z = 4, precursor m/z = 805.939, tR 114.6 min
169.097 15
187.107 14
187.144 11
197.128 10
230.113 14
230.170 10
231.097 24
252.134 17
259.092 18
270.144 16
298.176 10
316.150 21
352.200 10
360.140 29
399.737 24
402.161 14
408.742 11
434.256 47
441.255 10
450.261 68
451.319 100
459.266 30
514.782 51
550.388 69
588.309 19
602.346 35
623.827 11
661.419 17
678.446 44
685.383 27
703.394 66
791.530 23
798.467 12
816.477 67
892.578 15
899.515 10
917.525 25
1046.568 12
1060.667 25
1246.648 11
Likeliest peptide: [TMTpro]-EPATITEEAVSIDVTQGDPATLQVK[TMTpro]
Confidence: 0.99
Alternative assignments: none in contention
Chemical formula: C128[13C]14H236N30[15N]4O49 | Backbone bonds with an ion: 13 of 24 | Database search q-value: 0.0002 | Protein match: Titin (TTN, Q8WZ42) | Residues: 5504-5528 | Order not shown by the fragments: P2-A3, E8-A9, V10-D18, P19-A20
Interpreted peaks:
mz,ion
451.319,y1 +K[TMTpro]
550.388,y2 +V
678.446,y3 +Q
791.530,y4 +L
892.578,y5 +T
1060.667,y7 +PA
434.256,b1 +[TMTpro]-E
602.346,b3 +PA
703.394,b4 +T
816.477,b5 +I
917.525,b6 +T
1046.568,b7 +E
1246.648,b9 +EA
661.419,y3-17
685.383,b4-18
798.467,b5-18
899.515,b6-18
169.097,int. PA
187.107,int. VS
230.113,int. TQ
231.097,int. TE
252.134,int. PAT-18
259.092,int. EE
270.144,int. PAT
316.150,int. SID
360.140,int. TEE
402.161,int. TQGD

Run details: Sample: Homo sapiens. The sample was digested using trypsin. Fragmentation by HCD; spectra measured on Orbitrap Exploris 480.